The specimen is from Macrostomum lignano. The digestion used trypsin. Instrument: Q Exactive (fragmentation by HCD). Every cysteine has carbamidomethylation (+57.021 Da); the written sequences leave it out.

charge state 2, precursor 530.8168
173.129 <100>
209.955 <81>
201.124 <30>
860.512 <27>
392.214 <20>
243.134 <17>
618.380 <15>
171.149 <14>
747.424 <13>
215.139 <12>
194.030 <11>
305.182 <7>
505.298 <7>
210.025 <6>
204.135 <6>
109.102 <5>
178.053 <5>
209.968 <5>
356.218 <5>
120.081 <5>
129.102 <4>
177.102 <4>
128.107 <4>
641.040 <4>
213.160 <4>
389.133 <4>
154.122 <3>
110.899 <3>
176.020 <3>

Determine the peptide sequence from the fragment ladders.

Since the precursor at m/z 530.8168 has charge 2+, its neutral mass is 1059.619 Da.

Starting from water plus a proton (19.018), the y series reads from the C-terminus:
y2 204.135: +185.117 = possibly G + K (order not shown)
y3 305.182: +101.047 = T
y4 392.214: +87.032 = S
y5 505.298: +113.084 = L/I
y6 618.380: +113.082 = L/I
y7 747.424: +129.044 = E
y8 860.512: +113.088 = L/I
Between the last y ion and the whole peptide (MH+): 200.11 = possibly L/I + S, or T + V (order not shown)

Together the steps give (200.11 Da)LELLST(185.117 Da), with each open stretch written as its mass. Each L may be isoleucine.

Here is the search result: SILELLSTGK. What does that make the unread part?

- SI: calculated 200.116, observed 200.11
- GK: calculated 185.116, observed 185.117
Calculated mass 1059.618 Da; observed 1059.619 Da.

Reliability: confident, 99%
Peaks accounted for: y1-H2O (129.102); a2 (173.129); b2 (201.124); y2 (204.135); int LE-CO (215.139); int LE (243.134); y3 (305.182); int ILE (356.218); y4 (392.214); y5 (505.298); y6 (618.380); y7 (747.424); y8 (860.512)